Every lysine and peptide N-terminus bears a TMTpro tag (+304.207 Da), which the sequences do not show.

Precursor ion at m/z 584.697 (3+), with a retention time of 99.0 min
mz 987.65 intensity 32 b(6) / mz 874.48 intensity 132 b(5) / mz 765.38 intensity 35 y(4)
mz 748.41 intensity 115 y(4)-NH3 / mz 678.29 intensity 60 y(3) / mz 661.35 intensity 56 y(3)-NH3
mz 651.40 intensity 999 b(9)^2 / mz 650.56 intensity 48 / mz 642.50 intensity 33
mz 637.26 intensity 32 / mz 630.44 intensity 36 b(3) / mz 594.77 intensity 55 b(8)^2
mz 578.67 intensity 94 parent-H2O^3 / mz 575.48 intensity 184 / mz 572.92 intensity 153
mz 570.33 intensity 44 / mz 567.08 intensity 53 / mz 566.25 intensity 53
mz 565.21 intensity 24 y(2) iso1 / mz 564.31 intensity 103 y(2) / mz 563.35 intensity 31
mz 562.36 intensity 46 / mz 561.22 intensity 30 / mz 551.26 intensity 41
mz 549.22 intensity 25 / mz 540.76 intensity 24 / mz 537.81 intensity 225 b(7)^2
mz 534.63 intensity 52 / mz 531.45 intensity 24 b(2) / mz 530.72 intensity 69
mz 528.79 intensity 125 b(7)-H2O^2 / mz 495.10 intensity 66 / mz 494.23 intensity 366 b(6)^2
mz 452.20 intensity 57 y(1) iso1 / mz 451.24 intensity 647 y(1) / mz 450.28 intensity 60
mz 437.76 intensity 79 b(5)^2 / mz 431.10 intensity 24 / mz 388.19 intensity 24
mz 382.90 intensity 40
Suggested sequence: IIVDELSNLK
Confidence in the match: confident
Other candidates: none
Elemental formula: C67[13C]14H140N14[15N]4O23 | Monoisotopic mass: 1751.0690 Da | Bond coverage: 7 of 9 | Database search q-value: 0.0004 | Organism: Mus musculus | Precursor neutral mass: 1751.069 Da | Residues the ladder does not order: I1-I2, D4-E5

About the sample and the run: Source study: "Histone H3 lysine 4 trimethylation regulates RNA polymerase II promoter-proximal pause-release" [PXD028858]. Derived from Mus musculus. Cleaved with trypsin. MS instrument: Orbitrap Fusion Lumos | fragmentation: CID. Low-resolution MS/MS; allow 0.5 m/z on fragment masses.